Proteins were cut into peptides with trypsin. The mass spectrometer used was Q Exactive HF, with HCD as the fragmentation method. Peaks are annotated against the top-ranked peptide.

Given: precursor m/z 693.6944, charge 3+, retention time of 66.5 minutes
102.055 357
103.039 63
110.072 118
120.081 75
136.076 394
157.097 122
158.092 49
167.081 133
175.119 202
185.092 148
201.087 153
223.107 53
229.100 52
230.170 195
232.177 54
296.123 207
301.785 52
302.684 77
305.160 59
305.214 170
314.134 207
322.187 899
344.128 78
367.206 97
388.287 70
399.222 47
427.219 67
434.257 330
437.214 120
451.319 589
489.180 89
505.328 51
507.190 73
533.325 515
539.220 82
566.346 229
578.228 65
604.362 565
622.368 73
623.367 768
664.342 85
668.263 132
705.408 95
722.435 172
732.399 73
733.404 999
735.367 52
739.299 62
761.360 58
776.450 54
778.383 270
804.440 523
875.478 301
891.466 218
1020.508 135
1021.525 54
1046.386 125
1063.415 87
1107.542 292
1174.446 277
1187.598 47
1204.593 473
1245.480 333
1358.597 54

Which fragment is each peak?
102.06 = imm E | 120.08 = imm F | 157.10 = internal-PS-28 | 158.09 = y1-17 | 167.08 = internal-PS-18 | 175.12 = y1 | 185.09 = internal-PS | 201.09 = internal-AE | 296.12 = internal-PSE-18 | 305.16 = y2-17 | 305.21 = tag ion | 314.13 = internal-PSE | 322.19 = y2 | 427.22 = internal-PSEI | 434.26 = b1 | 437.21 = y3 | 505.33 = a2 | 533.33 = b2 | 604.36 = b3 | 664.34 = y5 | 705.41 = a4 | 733.40 = b4 | 761.36 = y6-17 | 776.45 = a5 | 778.38 = y6 | 804.44 = b5 | 875.48 = b6 | 891.47 = y7 | 1020.51 = y8 | 1107.54 = y9 | 1204.59 = y10

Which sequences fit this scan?
(+304.21)-EVAEAAPSEINNIDFR
Certainty: firm
Next best: none in contention

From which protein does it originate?
Phospholipid:diacylglycerol acyltransferase 1 (PDAT1, Q9FNA9), residues 409 to 424 (other genes whose proteins hold it: 3).

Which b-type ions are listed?
b1, b2, b3, b4, b5 and b6.

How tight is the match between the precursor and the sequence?
Expected m/z 693.6941; deviation +0.4 ppm.